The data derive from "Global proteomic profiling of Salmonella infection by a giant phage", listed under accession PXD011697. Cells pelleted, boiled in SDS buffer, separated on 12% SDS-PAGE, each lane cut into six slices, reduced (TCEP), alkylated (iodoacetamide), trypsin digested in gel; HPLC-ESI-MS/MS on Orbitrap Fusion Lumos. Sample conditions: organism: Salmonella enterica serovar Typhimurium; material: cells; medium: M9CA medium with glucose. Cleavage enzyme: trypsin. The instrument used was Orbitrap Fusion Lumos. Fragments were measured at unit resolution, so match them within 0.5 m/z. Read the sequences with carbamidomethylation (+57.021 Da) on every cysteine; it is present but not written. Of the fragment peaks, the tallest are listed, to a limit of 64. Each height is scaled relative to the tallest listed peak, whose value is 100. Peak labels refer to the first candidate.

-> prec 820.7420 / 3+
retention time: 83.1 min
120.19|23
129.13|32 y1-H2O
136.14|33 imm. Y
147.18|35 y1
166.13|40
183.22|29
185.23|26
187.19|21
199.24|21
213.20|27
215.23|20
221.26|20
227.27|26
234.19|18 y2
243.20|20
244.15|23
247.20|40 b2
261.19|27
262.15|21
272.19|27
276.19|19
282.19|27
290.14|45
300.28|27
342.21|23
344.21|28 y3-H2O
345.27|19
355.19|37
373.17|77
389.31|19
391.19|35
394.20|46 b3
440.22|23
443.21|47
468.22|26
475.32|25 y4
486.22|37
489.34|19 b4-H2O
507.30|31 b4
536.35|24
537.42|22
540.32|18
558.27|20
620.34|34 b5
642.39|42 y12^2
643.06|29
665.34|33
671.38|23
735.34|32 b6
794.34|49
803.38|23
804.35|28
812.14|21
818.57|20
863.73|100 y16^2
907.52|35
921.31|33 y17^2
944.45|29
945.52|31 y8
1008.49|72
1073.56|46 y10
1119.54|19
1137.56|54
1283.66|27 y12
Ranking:
- VM[Oxidation]M[Oxidation]LLDPETDPLGAGYHIIQSK | 99%
Mods: oxidation on M2 and oxidation on M3 | Calculated mass: 2459.2076 Da | Precursor mass error: -1.4 ppm | Bond coverage: 11 of 21 | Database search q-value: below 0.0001 | Measured neutral mass: 2459.204 Da | Order taken from the database: V1-M2, P7-D10, P11-L12, G13-A14, G15-I18, I19-Q20